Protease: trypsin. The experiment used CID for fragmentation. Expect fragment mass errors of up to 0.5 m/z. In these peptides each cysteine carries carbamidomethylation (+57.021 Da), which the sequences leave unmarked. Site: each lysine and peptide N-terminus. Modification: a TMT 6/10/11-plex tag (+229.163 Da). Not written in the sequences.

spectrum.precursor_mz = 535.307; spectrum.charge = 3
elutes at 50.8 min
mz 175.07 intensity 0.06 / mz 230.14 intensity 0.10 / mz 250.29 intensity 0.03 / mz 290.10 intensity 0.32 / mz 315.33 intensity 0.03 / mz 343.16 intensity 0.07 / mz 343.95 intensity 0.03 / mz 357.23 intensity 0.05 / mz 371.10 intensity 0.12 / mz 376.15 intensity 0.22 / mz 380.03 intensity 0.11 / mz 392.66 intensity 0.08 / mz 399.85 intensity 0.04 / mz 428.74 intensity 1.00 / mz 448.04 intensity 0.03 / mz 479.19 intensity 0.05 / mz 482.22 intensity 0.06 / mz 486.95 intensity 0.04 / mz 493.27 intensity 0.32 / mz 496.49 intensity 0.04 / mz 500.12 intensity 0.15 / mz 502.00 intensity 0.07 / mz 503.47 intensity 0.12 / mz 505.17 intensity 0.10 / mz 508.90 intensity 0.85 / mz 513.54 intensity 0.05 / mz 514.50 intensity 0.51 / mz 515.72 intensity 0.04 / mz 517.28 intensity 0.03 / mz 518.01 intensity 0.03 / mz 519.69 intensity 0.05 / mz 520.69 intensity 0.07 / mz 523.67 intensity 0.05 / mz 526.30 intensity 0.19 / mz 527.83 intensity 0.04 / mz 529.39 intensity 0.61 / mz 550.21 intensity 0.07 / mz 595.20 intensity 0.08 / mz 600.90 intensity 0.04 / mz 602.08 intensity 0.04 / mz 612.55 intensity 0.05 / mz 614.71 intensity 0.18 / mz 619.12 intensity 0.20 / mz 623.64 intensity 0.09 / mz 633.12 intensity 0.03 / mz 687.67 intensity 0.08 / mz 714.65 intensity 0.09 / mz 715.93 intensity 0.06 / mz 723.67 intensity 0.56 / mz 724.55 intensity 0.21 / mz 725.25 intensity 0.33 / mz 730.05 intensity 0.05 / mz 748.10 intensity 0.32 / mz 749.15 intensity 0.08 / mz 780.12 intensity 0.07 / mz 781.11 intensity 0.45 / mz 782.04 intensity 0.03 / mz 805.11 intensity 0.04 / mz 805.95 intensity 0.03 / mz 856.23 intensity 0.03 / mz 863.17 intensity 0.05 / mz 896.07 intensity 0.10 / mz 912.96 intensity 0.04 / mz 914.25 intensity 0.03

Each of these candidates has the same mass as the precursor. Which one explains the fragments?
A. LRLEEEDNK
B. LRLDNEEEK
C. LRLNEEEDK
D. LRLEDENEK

D - LRLEDENEK.

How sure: firm, 99%
Peak labels:
m/z 343.16: b1
m/z 371.10: b4(2+)
m/z 376.15: y1
m/z 428.74: b5(2+)
m/z 482.22: b2-NH3
m/z 493.27: b6(2+)
m/z 505.17: y2
m/z 529.39: precursor-H2O(3+)
m/z 550.21: b7(2+)
m/z 595.20: b3-NH3
m/z 614.71: b8(2+)
m/z 619.12: y3
m/z 748.10: y4
m/z 749.15: y4 M+1
m/z 856.23: b5
m/z 863.17: y5